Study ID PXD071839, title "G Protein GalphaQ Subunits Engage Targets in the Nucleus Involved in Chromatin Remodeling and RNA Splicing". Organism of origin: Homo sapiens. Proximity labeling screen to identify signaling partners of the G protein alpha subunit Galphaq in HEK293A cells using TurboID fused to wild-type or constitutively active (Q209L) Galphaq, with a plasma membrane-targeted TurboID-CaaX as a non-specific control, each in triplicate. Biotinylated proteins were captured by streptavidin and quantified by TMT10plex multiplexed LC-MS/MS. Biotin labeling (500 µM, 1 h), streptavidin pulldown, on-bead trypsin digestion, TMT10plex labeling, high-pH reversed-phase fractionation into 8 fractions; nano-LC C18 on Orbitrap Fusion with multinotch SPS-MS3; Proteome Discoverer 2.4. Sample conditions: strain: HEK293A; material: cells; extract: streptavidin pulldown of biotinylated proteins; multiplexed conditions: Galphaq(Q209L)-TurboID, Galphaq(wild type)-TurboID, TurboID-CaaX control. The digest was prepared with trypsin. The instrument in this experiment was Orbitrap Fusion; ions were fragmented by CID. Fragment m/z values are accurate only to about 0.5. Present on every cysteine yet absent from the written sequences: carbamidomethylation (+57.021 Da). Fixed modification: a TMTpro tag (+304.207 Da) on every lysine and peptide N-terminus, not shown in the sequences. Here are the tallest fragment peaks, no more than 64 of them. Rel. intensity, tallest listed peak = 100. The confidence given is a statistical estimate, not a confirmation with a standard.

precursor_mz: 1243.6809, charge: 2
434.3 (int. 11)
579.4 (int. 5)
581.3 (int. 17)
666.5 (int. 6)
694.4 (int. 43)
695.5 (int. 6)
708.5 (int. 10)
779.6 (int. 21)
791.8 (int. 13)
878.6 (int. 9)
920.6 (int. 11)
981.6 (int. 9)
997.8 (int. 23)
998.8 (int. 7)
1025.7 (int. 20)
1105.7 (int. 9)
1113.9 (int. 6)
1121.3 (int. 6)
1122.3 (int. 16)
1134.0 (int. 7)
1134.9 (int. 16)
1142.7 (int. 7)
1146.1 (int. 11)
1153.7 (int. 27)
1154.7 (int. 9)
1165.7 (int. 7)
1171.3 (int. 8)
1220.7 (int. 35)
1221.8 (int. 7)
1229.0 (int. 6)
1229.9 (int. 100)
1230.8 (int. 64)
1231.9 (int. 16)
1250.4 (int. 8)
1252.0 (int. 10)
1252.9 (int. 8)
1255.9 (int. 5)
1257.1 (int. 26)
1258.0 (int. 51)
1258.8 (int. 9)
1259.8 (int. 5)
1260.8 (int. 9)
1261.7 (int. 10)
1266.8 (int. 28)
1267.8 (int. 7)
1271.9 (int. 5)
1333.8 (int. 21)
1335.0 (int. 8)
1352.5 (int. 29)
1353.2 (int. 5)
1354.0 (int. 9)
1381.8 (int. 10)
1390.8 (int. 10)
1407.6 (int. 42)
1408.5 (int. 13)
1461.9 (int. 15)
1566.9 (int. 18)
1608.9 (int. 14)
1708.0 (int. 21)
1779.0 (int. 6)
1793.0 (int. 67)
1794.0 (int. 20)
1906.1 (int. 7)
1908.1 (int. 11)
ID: EFLPEGQDIGAFVAEQK, 99%
Chemical formula: C101[13C]14H178N22[15N]4O34
Precursor mass error: +4.9 ppm
Matched intensity: 47%
Backbone bonds with an ion: 13 of 16
Protein: Eukaryotic translation initiation factor 4 gamma 1 (EIF4G1, Q04637)
Residues the ladder does not order: P4-E5, G6-Q7, Q16-K17
Annotation: y14 at 1793.0, b3 at 694.4, b8 at 1220.7, y9 at 1266.8, y8 at 1153.7, y4 at 779.6, b9 at 1333.8, b13 at 1708.0, y14 M+1 at 1794.0, y6 at 1025.7, y12 at 1566.9, b2 at 581.3, b11 at 1461.9, b12 at 1608.9, b1 at 434.3, b5 at 920.6, b15 at 1908.1, y10 at 1381.8, b10 at 1390.8, y3 at 708.5, b7 at 1105.7, y5 at 878.6, y8 M+1 at 1154.7, b9 M+1 at 1335.0, y9 M+1 at 1267.8, y15 at 1906.1, b8 M+1 at 1221.8, a3 at 666.5, b14 at 1779.0, b3 M+1 at 695.5, y2 at 579.4